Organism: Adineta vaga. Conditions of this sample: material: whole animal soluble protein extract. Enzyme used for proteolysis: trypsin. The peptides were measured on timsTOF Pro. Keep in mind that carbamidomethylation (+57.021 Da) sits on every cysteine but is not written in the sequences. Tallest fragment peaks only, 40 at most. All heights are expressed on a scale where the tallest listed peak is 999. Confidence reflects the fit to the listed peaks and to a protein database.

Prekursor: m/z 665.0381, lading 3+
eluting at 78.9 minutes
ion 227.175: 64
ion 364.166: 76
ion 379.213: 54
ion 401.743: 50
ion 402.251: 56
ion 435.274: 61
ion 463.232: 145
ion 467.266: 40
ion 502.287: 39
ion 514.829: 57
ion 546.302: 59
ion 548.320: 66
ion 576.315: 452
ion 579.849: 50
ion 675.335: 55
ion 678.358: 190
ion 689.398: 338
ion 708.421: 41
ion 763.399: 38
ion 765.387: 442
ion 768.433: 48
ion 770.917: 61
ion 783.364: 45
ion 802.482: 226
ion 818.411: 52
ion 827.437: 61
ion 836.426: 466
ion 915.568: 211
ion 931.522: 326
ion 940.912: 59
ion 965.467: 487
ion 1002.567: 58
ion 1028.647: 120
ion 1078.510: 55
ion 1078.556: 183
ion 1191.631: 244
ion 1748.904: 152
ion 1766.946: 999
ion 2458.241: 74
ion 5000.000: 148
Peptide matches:
1. IIPEHVIILEASNEFLR (90%)
PTMs: none | Formula: C92H149N23O26 | Observed mass: 1992.092 Da
Ions assigned: 227.175 [b2], 401.743 [b7^2], 435.274 [y3], 463.232 [PEHV internal], 514.829 [b9^2], 546.302 [y4-H2O], 576.315 [PEHVI internal], 678.358 [y5], 689.398 [b6], 765.387 [y6], 770.917 [y13^2], 802.482 [b7], 818.411 [y7-H2O], 836.426 [y7], 915.568 [b8], 931.522 [y16-H2O^2], 965.467 [y8], 1028.647 [b9], 1078.556 [y9], 1191.631 [y10], 1766.946 [y15]